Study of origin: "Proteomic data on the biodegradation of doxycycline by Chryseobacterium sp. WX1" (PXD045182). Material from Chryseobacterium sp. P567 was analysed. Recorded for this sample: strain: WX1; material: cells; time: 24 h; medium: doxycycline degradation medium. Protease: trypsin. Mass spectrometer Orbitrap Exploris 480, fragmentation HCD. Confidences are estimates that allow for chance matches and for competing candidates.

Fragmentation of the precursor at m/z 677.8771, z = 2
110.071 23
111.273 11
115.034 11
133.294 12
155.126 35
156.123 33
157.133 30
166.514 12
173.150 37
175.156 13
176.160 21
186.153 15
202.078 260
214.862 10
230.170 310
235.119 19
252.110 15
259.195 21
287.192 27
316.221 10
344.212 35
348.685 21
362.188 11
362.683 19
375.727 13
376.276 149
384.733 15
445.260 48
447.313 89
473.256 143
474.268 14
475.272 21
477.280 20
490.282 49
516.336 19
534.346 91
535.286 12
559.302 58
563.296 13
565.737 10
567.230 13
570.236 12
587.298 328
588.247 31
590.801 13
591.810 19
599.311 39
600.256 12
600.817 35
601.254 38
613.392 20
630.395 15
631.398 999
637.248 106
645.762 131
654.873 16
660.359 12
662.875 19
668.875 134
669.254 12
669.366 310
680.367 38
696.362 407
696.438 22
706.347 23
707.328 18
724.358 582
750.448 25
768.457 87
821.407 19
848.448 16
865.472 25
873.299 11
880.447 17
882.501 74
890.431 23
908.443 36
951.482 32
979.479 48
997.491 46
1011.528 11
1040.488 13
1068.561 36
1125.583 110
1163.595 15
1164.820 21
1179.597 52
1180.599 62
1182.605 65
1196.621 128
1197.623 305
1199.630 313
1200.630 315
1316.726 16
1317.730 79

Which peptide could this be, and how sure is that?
{"[TMT6plex]-GGENHPSAK[TMT6plex]": "secure"}

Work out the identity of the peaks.
110.071 = immonium H; 230.170 = whole tag; 235.119 = int(HP); 252.110 = int(NH); 259.195 = a1; 287.192 = b1; 316.221 = a2; 344.212 = b2; 362.683 = b5 2+; 375.727 = y5-H2O 2+; 376.276 = y1; 384.733 = y5 2+; 445.260 = a3; 447.313 = y2; 473.256 = b3; 516.336 = y3-H2O; 534.346 = y3; 559.302 = a4; 587.298 = b4; 613.392 = y4-H2O; 631.398 = y4; 668.875 = prec-H2O 2+; 669.366 = prec-NH3 2+; 696.362 = a5; 706.347 = b5-H2O; 707.328 = b5-NH3; 724.358 = b5; 750.448 = y5-H2O; 768.457 = y5; 821.407 = b6; 865.472 = y6-NH3; 880.447 = a7; 882.501 = y6; 890.431 = b7-H2O; 908.443 = b7; 951.482 = a8; 979.479 = b8; 1068.561 = y8

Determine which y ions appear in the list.
y1, y2, y3, y4, y5, y6 and y8.

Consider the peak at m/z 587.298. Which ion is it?
The ion b4 accounts for m/z 587.298: the first 4 residues (GGEN), charge 1+.

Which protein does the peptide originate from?
Gfo/Idh/MocA family oxidoreductase (EU348_10150, A0A411DME3, Chryseobacterium indologenes), residues 287 to 295.